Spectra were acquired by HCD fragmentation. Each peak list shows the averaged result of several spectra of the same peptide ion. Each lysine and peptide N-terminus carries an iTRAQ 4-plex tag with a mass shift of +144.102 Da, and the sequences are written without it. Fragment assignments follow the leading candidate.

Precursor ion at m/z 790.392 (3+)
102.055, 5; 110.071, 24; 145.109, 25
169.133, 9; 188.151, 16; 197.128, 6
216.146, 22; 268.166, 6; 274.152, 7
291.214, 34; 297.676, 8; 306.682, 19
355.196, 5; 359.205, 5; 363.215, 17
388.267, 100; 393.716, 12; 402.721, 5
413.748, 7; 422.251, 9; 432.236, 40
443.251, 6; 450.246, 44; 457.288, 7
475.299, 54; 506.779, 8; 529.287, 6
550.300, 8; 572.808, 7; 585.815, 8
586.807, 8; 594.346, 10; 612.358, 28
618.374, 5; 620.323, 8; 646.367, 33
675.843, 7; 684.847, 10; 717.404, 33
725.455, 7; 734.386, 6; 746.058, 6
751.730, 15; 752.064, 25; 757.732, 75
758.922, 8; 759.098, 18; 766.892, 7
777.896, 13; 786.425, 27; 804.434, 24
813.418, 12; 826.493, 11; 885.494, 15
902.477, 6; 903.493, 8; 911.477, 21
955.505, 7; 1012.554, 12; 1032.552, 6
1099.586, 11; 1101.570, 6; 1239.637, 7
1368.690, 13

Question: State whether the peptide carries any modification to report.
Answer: Yes, this peptide has phosphorylation on S10.

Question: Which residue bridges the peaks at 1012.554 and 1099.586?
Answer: The separation is 87.032, consistent with serine (S) at residue mass 87.032.

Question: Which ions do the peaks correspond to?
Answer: 291.21 (y1 +K) | 388.27 (y2 +P) | 475.30 (y3 +S) | 612.36 (y4 +H) | 306.68 (y4^2) | 826.49 (y6 +TL) | 413.75 (y6^2) | 1012.55 (y8 +GE) | 506.78 (y8^2) | 1099.59 (y9 +S) | 550.30 (y9^2) | 585.82 (y10^2 +A) | 216.15 (b1 +A) | 363.22 (b2 +F) | 450.25 (b3 +S) | 646.37 (b5 +PV) | 717.40 (b6 +A) | 804.43 (b7 +S) | 1032.55 (b9 +VE) | 457.29 (y3-H2O) | 594.35 (y4-H2O) | 297.68 (y4-H2O^2) | 1239.64 (y11-H3PO4) | 620.32 (y11-H3PO4^2) | 1368.69 (y12-H3PO4) | 684.85 (y12-H3PO4^2) | 734.39 (y13-H3PO4^2) | 777.90 (y14-H3PO4^2) | 813.42 (y15-H3PO4^2) | 911.48 (y17-H3PO4^2) | 432.24 (b3-H2O) | 529.29 (b4-H2O) | 786.43 (b7-H2O) | 885.49 (b8-H2O) | 1101.57 (b10-H3PO4) | 188.15 (a1) | 422.25 (a3) | 618.37 (a5) | 757.73 (p-H3PO4^3) | 169.13 (PV-CO internal) | 197.13 (PV internal) | 268.17 (PVA internal) | 355.20 (SPVA internal) | 102.06 (immonium E) | 110.07 (immonium H) | 145.11 (tag ion)

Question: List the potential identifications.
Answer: AFSPVASVES(ph)ASGETLHSPK
Posterior probability: 99%

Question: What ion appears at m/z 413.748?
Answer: Ion y6^2 is the peak at m/z 413.748: the last 6 residues (TLHSPK), charge 2+.